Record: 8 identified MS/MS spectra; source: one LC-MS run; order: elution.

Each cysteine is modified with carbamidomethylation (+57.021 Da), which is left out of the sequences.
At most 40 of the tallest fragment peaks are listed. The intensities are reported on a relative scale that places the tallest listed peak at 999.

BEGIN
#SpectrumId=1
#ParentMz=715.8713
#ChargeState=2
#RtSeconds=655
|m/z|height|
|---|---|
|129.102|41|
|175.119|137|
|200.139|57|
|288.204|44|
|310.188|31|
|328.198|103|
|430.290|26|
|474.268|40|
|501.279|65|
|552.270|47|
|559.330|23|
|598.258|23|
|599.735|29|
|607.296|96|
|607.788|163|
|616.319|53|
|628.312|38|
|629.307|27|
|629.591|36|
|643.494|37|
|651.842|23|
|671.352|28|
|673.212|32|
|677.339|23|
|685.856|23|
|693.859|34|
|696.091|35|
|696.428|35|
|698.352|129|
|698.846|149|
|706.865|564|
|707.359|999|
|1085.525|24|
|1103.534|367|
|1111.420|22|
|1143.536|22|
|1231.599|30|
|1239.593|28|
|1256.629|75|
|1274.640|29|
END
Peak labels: 175.119: y1 | 200.139: b2 | 288.204: y2 | 310.188: b3-H2O | 328.198: b3 | 474.268: y4 | 552.270: y10^2 | 607.296: y11-H2O^2 | 607.788: y11-NH3^2 | 671.352: y12-H2O^2 | 706.865: parent-H2O^2 | 707.359: parent-NH3^2 | 1085.525: y10-H2O | 1103.534: y10 | 1143.536: b11 | 1231.599: y11 | 1239.593: b12-NH3 | 1256.629: b12
Rank 1: AKQPSSDKDGEIR (0.90)
Precursor neutral mass: 1429.728 Da; Stretches of unproven order: A1-K2, P4-D9, G10-E11

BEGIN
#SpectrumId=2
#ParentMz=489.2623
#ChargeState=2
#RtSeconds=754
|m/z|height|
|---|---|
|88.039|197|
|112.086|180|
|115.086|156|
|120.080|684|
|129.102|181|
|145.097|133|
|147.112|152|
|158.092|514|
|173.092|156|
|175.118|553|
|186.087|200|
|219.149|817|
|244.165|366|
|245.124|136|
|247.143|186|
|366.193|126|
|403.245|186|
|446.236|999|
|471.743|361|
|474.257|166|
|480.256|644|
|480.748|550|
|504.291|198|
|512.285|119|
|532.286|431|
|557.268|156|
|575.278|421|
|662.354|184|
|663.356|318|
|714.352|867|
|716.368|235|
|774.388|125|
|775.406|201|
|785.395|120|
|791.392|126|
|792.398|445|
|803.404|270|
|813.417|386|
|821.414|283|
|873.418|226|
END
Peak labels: 112.086: imm(R-NH3) | 120.080: imm(F) | 158.092: y1-NH3 | 175.118: y1 | 219.149: a2 | 245.124: y2-NH3 | 247.143: b2 | 366.193: y6^2 | 403.245: b3 | 446.236: y4 | 480.256: parent-H2O^2 | 480.748: parent-NH3^2 | 504.291: a4 | 532.286: b4 | 557.268: y5-H2O | 575.278: y5 | 714.352: y6-NH3 | 716.368: b6 | 775.406: a7 | 785.395: b7-H2O | 803.404: b7 | 813.417: y7-NH3
Rank 1: FVREPSSR (0.99)
Precursor neutral mass: 976.510 Da; Stretches of unproven order: F1-V2, P5-S6

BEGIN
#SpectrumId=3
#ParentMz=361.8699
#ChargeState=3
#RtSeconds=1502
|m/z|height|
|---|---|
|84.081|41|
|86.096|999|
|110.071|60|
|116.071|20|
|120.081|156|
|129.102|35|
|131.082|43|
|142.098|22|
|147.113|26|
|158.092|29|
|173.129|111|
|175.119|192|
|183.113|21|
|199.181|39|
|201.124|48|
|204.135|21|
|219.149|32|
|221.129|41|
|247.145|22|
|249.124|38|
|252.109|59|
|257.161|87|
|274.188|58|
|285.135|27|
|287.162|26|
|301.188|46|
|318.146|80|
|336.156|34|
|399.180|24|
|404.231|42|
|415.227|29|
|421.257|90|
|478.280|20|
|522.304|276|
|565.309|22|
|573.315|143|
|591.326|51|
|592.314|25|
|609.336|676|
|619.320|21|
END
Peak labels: 84.081: imm(K-NH3) | 86.096: imm(L/I) | 110.071: imm(H) | 120.081: imm(F) | 129.102: y1-H2O | 147.113: y1 | 199.181: a2 | 204.135: y2 | 301.188: y3 | 399.180: FHN internal | 415.227: y4
Rank 1: ILSAFHNPGK (0.85)
Precursor neutral mass: 1082.588 Da; Stretches of unproven order: I1-H6

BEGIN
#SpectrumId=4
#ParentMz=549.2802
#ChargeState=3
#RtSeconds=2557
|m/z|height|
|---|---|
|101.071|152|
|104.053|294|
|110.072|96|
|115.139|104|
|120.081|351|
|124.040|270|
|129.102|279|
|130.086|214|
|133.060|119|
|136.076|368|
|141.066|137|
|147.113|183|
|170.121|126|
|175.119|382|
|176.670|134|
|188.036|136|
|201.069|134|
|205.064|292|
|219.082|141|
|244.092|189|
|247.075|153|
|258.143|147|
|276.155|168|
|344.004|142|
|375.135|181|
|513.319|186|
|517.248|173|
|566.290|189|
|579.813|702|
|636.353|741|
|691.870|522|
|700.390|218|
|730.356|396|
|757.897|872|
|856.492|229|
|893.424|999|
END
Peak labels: 101.071: imm(Q) | 104.053: imm(M) | 129.102: y1-H2O | 130.086: y1-NH3 | 147.113: y1 | 219.082: a2 | 244.092: DQ internal | 247.075: b2 | 258.143: y2-H2O | 276.155: y2 | 375.135: b3 | 579.813: y10^2 | 636.353: y11^2 | 691.870: y12-NH3^2 | 700.390: y12^2 | 757.897: y13^2
Rank 1: MDQLSLNRPSVEEK (0.90)
Precursor neutral mass: 1644.819 Da; Stretches of unproven order: S5-E12

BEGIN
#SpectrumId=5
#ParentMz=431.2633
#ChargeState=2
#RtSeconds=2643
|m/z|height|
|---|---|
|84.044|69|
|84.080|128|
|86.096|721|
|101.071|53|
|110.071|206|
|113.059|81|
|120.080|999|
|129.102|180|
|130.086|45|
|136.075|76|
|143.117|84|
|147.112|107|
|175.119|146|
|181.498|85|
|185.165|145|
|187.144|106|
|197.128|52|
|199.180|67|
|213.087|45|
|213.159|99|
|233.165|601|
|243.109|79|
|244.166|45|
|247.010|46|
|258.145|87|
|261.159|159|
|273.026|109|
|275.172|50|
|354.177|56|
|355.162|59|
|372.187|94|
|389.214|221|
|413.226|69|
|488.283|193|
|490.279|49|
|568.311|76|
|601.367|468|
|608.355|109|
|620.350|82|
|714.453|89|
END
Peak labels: 84.044: imm(Q-NH3) | 84.080: imm(K-NH3) | 86.096: imm(L/I) | 101.071: imm(Q) | 120.080: imm(F) | 129.102: y1-H2O | 130.086: y1-NH3 | 147.112: y1 | 185.165: LV-CO internal | 213.159: LV internal | 233.165: a2 | 243.109: NQ internal | 258.145: y2-NH3 | 261.159: b2 | 275.172: y2 | 372.187: y3-NH3 | 389.214: y3 | 488.283: y4 | 601.367: y5 | 714.453: y6
Rank 1: FLLVNQK (0.99)
Precursor neutral mass: 860.512 Da; Stretches of unproven order: none

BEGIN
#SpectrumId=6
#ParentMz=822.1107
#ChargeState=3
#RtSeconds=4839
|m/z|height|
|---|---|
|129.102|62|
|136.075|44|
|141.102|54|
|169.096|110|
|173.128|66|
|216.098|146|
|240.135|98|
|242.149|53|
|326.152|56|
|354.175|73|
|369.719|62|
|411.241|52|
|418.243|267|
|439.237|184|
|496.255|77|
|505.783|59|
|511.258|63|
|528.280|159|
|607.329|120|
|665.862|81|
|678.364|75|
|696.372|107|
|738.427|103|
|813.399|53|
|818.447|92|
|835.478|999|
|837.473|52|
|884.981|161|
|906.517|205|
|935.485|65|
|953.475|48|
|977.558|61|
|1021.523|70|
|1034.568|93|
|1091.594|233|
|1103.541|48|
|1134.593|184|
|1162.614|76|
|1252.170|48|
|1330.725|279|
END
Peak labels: 141.102: AP-CO internal | 169.096: AP internal | 216.098: b2 | 240.135: APA internal | 242.149: QL internal | 326.152: PPM internal | 354.175: QQP internal | 369.719: y6^2 | 418.243: y7^2 | 439.237: b4-H2O | 511.258: b5-NH3 | 528.280: b5 | 607.329: b6-H2O | 665.862: y14^2 | 678.364: b7-H2O | 696.372: b7 | 738.427: y6 | 818.447: y7-NH3 | 835.478: y7 | 884.981: y18^2 | 906.517: y8 | 977.558: y9 | 1021.523: b10 | 1034.568: y10 | 1091.594: y11 | 1134.593: b11 | 1162.614: y12 | 1330.725: y14
Rank 1: SQLQAPAPPMIPAAGGAAPPLQQPR (0.99)
Precursor neutral mass: 2463.310 Da; Stretches of unproven order: S1-Q2, L3-A5, P6-A7, P8-M10, P12-A13, P20-R25

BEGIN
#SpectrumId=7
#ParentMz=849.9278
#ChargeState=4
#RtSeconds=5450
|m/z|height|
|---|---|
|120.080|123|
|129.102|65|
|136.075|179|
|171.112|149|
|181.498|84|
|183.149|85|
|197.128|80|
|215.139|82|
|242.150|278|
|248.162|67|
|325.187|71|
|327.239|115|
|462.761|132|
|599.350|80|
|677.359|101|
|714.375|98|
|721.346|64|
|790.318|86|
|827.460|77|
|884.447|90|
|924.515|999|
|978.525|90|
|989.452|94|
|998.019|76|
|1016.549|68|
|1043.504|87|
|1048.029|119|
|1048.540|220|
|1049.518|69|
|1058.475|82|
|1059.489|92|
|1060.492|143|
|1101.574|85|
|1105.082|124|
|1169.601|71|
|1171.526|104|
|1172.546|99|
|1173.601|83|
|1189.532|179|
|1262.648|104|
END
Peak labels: 129.102: y1-H2O | 171.112: b2 | 197.128: LT-H2O internal | 215.139: LT internal | 242.150: b3 | 248.162: y2 | 462.761: y8^2 | 599.350: y5 | 677.359: PIDTHL internal | 714.375: y6 | 827.460: y7 | 924.515: y8 | 989.452: b10 | 1048.029: y18^2 | 1048.540: y18^2 iso1 | 1060.492: b11 | 1171.526: b12-H2O | 1189.532: b12
Rank 1: LGALTSDSEDAEITNLGHLM(+15.99)M(+15.99)QLPIDTHLTK (0.90)
Precursor neutral mass: 3395.682 Da; Stretches of unproven order: L1-G2, L4-D10, T14-L23, T27-L29, T30-K31

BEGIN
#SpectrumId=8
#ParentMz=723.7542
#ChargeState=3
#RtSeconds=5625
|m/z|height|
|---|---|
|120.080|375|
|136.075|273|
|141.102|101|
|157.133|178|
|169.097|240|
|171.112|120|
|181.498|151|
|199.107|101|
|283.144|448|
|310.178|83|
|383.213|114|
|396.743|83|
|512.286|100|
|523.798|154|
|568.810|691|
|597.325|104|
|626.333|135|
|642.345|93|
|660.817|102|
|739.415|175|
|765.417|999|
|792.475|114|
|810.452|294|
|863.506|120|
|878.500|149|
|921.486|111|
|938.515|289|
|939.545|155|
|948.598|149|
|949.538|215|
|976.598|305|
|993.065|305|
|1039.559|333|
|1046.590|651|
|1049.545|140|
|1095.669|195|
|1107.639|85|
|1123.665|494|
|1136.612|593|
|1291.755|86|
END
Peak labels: 120.080: imm(F) | 136.075: imm(Y) | 141.102: PA-CO internal | 157.133: a2 | 169.097: PA internal | 310.178: y2 | 383.213: y7^2 | 523.798: y10^2 | 597.325: y5 | 765.417: y7 | 863.506: b8 | 878.500: y8 | 948.598: a9 | 949.538: y9 | 976.598: b9 | 993.065: y18^2 | 1046.590: y10 | 1095.669: a10 | 1123.665: b10 | 1291.755: b12
Rank 1: ALPNRPLTLFPALPASSLYK (0.90)
Precursor neutral mass: 2168.241 Da; Stretches of unproven order: A1-L2, P3-T8, P14-A15, S16-L18, Y19-K20

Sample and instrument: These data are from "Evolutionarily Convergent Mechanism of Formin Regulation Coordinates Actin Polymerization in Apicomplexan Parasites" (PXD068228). The sample was prepared from Toxoplasma gondii ME49. Sample conditions: strain: ME49; extract: in-gel tryptic digest. The digesting enzyme was trypsin. Instrument: Orbitrap Eclipse.